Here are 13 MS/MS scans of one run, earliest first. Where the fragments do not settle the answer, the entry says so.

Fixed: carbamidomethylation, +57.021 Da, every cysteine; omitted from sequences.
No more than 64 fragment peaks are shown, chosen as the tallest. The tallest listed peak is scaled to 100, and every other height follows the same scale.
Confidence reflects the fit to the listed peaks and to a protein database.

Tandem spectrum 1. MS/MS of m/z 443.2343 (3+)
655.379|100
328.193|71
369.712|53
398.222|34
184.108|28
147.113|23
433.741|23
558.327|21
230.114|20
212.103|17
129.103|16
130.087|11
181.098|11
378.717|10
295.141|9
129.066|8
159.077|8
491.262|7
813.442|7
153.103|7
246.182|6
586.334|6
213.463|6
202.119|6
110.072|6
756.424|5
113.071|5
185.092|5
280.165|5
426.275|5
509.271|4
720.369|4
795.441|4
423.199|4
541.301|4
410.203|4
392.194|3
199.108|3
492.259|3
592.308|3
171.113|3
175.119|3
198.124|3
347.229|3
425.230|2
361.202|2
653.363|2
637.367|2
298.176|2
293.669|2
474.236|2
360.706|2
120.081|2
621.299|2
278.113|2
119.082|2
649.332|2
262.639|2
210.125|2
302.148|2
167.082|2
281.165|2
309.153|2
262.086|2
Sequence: KNTFHNPSVQR
Estimated confidence: 0.50
Close rivals: none in contention
Explained peaks: [(110.072, "imm. H"), (113.071, "b2-H2O^2"), (120.081, "imm. F"), (175.119, "y1"), (293.669, "y5^2"), (474.236, "b4-NH3"), (491.262, "b4"), (586.334, "y5")]

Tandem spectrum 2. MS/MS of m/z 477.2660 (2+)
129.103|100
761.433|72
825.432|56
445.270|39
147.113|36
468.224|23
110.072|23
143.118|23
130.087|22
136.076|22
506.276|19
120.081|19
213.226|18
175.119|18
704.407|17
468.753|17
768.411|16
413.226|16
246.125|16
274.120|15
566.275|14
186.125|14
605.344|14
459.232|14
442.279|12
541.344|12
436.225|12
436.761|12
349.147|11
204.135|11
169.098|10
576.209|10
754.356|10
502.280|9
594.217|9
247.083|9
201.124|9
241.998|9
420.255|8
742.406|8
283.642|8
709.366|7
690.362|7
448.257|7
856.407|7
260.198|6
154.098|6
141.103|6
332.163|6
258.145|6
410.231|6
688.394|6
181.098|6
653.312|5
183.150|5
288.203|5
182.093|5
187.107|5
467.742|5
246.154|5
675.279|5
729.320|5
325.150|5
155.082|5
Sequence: KGYVLM[Oxidation]AR
Estimated confidence: 0.99
Close rivals: none in contention
Cleavages seen: 6 of 7
Explained peaks: [(136.076, "imm. Y"), (169.098, "b2-NH3"), (175.119, "y1"), (186.125, "b2"), (246.154, "y2"), (332.163, "b3-NH3"), (413.226, "y7^2"), (442.279, "y4-CH4SO"), (445.270, "prec-CH4SO^2"), (448.257, "b4"), (468.753, "prec-NH3^2"), (506.276, "y4"), (541.344, "y5-CH4SO"), (605.344, "y5"), (690.362, "b6-H2O"), (704.407, "y6-CH4SO"), (761.433, "y7-CH4SO"), (768.411, "y6"), (825.432, "y7")]

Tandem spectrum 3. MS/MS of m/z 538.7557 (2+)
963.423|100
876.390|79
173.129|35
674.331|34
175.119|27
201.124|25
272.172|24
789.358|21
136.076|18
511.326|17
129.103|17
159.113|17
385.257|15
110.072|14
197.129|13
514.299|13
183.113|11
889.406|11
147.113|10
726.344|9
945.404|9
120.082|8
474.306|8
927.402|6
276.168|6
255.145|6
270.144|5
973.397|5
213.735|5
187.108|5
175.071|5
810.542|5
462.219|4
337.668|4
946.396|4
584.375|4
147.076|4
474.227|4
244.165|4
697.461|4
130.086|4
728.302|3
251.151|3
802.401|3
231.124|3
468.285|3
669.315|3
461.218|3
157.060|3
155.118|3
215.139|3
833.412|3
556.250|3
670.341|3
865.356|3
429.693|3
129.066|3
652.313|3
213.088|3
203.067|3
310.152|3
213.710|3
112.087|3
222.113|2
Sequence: ISSDCELPR
Estimated confidence: 0.99
Close rivals: none in contention
Cleavages seen: 8 of 8
Explained peaks: [(112.087, "imm. R-NH3"), (147.076, "internal SS-CO"), (157.060, "internal SS-H2O"), (173.129, "a2"), (175.071, "internal SS"), (175.119, "y1"), (183.113, "b2-H2O"), (201.124, "b2"), (203.067, "internal SD"), (255.145, "y2-NH3"), (270.144, "b3-H2O"), (272.172, "y2"), (337.668, "y5^2"), (385.257, "y3"), (429.693, "y7-H2O^2"), (514.299, "y4"), (674.331, "y5"), (789.358, "y6"), (876.390, "y7"), (945.404, "y8-H2O"), (946.396, "y8-NH3"), (963.423, "y8")]

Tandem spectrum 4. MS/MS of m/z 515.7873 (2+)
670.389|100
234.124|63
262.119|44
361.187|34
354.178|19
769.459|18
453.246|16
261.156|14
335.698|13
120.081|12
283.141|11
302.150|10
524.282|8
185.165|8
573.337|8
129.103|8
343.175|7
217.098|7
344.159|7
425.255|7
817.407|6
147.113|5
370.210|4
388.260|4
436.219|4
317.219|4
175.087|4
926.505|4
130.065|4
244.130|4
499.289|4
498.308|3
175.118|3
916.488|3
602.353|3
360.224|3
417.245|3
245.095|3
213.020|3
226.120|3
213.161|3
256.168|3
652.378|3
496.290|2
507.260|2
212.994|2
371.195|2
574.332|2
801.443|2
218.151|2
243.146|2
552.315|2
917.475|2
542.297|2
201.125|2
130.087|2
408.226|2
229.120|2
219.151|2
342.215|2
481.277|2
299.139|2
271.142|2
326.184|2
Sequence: NFVPGQAVAK
Estimated confidence: 0.99
Close rivals: none in contention
Cleavages seen: 7 of 9
Explained peaks: [(120.081, "imm. F"), (129.103, "y1-H2O"), (130.087, "y1-NH3"), (147.113, "y1"), (201.125, "y2-NH3"), (218.151, "y2"), (234.124, "a2"), (245.095, "b2-NH3"), (262.119, "b2"), (283.141, "internal PGQ"), (317.219, "y3"), (335.698, "y7^2"), (343.175, "b3-H2O"), (344.159, "b3-NH3"), (354.178, "internal PGQA"), (361.187, "b3"), (370.210, "internal QAVA"), (388.260, "y4"), (453.246, "internal PGQAV"), (499.289, "y5-NH3"), (524.282, "internal PGQAVA"), (573.337, "y6"), (670.389, "y7"), (769.459, "y8")]

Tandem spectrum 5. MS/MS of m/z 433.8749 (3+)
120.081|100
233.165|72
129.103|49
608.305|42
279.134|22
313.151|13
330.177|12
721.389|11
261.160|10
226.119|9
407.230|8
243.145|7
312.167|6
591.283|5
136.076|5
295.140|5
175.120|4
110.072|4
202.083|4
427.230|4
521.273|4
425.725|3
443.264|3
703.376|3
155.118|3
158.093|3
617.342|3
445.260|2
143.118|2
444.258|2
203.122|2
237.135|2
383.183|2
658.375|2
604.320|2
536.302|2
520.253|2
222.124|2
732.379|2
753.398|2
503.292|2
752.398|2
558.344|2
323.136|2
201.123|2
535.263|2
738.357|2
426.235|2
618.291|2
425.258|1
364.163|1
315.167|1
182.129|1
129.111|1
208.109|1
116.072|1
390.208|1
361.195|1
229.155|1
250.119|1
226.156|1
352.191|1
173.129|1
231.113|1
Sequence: VMSSYQWDRK
Estimated confidence: 0.70
Close rivals: none in contention
Explained peaks: [(129.103, "y1-H2O"), (136.076, "imm. Y"), (203.122, "a2"), (231.113, "b2"), (535.263, "y8^2"), (604.320, "y4"), (732.379, "y5")]

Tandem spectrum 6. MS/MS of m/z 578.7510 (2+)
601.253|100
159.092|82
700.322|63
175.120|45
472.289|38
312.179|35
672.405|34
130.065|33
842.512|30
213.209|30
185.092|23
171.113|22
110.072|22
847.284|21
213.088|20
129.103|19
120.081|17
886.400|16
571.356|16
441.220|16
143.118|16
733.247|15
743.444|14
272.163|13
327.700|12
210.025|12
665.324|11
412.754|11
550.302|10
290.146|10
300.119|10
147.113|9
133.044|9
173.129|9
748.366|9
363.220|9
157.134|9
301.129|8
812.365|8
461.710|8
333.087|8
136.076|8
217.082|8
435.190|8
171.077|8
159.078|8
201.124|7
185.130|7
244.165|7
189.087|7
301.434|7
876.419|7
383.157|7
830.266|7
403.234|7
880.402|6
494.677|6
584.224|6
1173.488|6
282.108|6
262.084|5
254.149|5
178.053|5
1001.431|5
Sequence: TDQM[Oxidation]DFIDR
Estimated confidence: 0.90
Close rivals: none in contention
Cleavages seen: 7 of 8
Explained peaks: [(120.081, "imm. F"), (175.120, "y1"), (189.087, "a2"), (217.082, "b2"), (290.146, "y2"), (403.234, "y3"), (461.710, "y7-H2O^2"), (550.302, "y4"), (665.324, "y5"), (748.366, "y6-CH4SO"), (812.365, "y6"), (876.419, "y7-CH4SO")]

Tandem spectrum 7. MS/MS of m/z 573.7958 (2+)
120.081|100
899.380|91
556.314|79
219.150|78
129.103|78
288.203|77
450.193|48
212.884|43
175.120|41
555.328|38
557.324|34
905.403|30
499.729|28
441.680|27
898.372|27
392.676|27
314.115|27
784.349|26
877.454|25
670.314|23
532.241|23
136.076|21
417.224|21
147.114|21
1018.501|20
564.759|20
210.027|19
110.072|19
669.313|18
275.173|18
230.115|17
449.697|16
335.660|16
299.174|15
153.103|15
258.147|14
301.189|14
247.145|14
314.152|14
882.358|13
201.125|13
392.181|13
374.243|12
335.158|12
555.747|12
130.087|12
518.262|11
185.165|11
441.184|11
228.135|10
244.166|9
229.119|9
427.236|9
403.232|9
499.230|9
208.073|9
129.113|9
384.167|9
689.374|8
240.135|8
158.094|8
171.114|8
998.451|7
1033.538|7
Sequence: KLYDYYGPK
Estimated confidence: 0.90
Close rivals: none in contention
Cleavages seen: 5 of 8
Explained peaks: [(129.103, "y1-H2O"), (130.087, "y1-NH3"), (136.076, "imm. Y"), (147.114, "y1"), (244.166, "y2"), (301.189, "y3"), (905.403, "y7"), (1018.501, "y8")]

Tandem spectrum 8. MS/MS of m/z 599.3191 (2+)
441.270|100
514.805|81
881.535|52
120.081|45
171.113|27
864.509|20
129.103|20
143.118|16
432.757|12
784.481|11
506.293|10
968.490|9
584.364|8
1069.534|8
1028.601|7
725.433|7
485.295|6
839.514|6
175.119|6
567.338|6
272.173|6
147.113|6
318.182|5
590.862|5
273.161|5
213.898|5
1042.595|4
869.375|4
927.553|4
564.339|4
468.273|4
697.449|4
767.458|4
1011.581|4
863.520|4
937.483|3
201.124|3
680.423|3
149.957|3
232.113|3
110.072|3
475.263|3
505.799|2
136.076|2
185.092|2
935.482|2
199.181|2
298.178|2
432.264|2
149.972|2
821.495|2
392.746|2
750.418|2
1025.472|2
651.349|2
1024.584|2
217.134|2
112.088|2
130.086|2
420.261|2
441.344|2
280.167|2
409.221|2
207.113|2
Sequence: KTSMVEIFSR
Estimated confidence: 0.90
Close rivals: none in contention
Cleavages seen: 6 of 9
Explained peaks: [(112.088, "imm. R-NH3"), (120.081, "imm. F"), (175.119, "y1"), (409.221, "y3"), (651.349, "y5"), (750.418, "y6"), (968.490, "y8"), (1069.534, "y9")]

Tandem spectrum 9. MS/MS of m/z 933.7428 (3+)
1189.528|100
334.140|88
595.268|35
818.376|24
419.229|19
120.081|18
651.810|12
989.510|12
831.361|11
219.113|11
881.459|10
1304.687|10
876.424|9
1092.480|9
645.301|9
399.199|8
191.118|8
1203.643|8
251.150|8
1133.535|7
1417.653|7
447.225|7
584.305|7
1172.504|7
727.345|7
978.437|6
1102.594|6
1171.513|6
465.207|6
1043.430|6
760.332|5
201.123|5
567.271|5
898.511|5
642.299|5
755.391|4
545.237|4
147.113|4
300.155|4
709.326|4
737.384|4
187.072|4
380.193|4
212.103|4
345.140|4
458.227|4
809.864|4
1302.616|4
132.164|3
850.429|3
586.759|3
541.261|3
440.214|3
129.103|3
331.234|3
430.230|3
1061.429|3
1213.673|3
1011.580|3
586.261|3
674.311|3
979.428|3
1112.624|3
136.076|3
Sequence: LHEFDGM[Oxidation]DIDWQYPGHNGSPPQDK
Estimated confidence: 0.90
Close rivals: none in contention
Cleavages seen: 5 of 23
Explained peaks: [(120.081, "imm. F"), (129.103, "y1-H2O"), (136.076, "imm. Y"), (147.113, "y1"), (251.150, "b2"), (380.193, "b3"), (567.271, "y11^2"), (584.305, "y5"), (1133.535, "y11")]

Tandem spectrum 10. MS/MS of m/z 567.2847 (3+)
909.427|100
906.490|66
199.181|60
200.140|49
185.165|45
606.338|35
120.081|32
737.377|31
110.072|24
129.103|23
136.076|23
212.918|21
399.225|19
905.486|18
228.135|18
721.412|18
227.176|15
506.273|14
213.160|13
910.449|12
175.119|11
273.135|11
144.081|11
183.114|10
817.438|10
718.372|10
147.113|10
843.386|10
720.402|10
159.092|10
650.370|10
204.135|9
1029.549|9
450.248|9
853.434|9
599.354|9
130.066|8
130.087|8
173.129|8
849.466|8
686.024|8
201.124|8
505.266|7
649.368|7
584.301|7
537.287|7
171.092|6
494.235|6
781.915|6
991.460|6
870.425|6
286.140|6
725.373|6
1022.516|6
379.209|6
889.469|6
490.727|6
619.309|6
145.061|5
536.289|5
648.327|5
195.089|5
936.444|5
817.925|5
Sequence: NWATFAVGPGHGVQMK
Estimated confidence: 0.90
Close rivals: none in contention
Cleavages seen: 4 of 15
Explained peaks: [(110.072, "imm. H"), (120.081, "imm. F"), (129.103, "y1-H2O"), (130.087, "y1-NH3"), (147.113, "y1"), (159.092, "imm. W"), (273.135, "a2"), (505.266, "y10^2"), (853.434, "y8"), (910.449, "y9")]

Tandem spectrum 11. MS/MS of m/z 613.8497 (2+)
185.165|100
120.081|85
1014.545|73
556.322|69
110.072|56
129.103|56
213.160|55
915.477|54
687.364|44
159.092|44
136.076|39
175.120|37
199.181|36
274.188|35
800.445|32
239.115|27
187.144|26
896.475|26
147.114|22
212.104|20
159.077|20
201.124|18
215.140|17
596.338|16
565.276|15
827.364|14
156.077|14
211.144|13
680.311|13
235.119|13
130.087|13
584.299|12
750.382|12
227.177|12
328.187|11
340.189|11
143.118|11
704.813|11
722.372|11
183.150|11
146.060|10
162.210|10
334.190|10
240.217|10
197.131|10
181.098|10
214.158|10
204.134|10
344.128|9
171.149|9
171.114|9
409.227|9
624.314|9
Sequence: LVVDLMPNGLR
Estimated confidence: 0.99
Close rivals: none in contention
Cleavages seen: 6 of 10
Explained peaks: [(175.120, "y1"), (185.165, "a2"), (213.160, "b2"), (328.187, "internal VDL"), (556.322, "y5"), (687.364, "y6"), (800.445, "y7"), (915.477, "y8"), (1014.545, "y9")]

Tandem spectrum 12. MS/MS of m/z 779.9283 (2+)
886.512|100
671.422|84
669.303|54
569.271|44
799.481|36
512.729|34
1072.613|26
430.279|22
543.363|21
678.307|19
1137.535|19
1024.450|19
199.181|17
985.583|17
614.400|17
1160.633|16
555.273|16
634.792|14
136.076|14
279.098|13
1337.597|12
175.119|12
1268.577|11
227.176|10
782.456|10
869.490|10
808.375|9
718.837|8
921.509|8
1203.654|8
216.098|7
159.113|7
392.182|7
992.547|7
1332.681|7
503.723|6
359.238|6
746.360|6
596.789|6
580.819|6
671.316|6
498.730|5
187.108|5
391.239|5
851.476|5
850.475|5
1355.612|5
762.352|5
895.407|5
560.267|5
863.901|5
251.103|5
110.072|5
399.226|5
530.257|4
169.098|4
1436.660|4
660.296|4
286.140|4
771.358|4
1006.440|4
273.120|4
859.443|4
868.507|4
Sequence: ILGDPAAAAYQELVK
Estimated confidence: 0.90
Close rivals: none in contention
Cleavages seen: 5 of 14
Explained peaks: [(136.076, "imm. Y"), (199.181, "a2"), (227.176, "b2"), (399.226, "b4"), (580.819, "y11^2"), (850.475, "y7"), (851.476, "y7+i"), (921.509, "y8"), (992.547, "y9"), (1160.633, "y11"), (1332.681, "y13")]
Probably co-isolated: YDLAAHHSELMSVSQGAIAALR, charge 3, m/z 780.73; its peaks: y1 175.119, b2 279.098, y3 359.238, b3 392.182, y4 430.279, y5 543.363, y6 614.400, b6 671.316, y7 671.422, y8 799.481, b7 808.375, y9 886.512, b8 895.407, y10 985.583, b9 1024.450, y11 1072.613, b10 1137.535, y12 1203.654, b11 1268.577, b12 1355.612

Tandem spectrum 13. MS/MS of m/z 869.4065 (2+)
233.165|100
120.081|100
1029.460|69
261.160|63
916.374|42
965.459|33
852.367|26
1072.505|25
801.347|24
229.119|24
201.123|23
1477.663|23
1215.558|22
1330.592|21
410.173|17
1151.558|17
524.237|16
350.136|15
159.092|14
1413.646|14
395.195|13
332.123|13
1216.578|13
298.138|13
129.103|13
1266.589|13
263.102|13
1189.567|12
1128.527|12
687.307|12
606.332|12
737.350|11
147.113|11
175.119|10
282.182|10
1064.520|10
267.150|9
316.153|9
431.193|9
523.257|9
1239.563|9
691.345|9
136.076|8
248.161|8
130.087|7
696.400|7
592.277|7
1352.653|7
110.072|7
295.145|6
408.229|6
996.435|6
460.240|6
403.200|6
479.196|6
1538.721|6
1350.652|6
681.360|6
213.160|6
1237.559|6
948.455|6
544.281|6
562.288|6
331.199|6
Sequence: LFFDSVIDNYEM[Oxidation]TK
Estimated confidence: 0.99
Close rivals: none in contention
Cleavages seen: 12 of 13
Explained peaks: [(120.081, "imm. F"), (129.103, "y1-H2O"), (130.087, "y1-NH3"), (136.076, "imm. Y"), (147.113, "y1"), (201.123, "internal ID-CO"), (213.160, "internal VI"), (229.119, "internal ID"), (233.165, "a2"), (248.161, "y2"), (261.160, "b2"), (263.102, "internal FD"), (267.150, "internal FF-CO"), (295.145, "internal FF"), (331.199, "y3-CH4SO"), (332.123, "internal FDS-H2O"), (350.136, "internal FDS"), (395.195, "y3"), (408.229, "b3"), (410.173, "internal FFD"), (460.240, "y4-CH4SO"), (523.257, "b4"), (524.237, "y4"), (592.277, "b5-H2O"), (687.307, "y5"), (691.345, "b6-H2O"), (737.350, "y6-CH4SO"), (801.347, "y6"), (916.374, "y7"), (965.459, "y8-CH4SO"), (1029.460, "y8"), (1128.527, "y9"), (1151.558, "y10-CH4SO"), (1215.558, "y10"), (1266.589, "y11-CH4SO"), (1330.592, "y11"), (1477.663, "y12")]

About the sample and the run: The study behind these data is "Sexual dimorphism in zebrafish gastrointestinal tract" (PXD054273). Sample organism: Danio rerio. Label-free proteomics of the zebrafish gastrointestinal tract to identify proteins underlying sexual dimorphism in digestion, absorption and drug metabolism. Peptides were generated by digestion with trypsin. Acquisition: HCD on Q Exactive HF.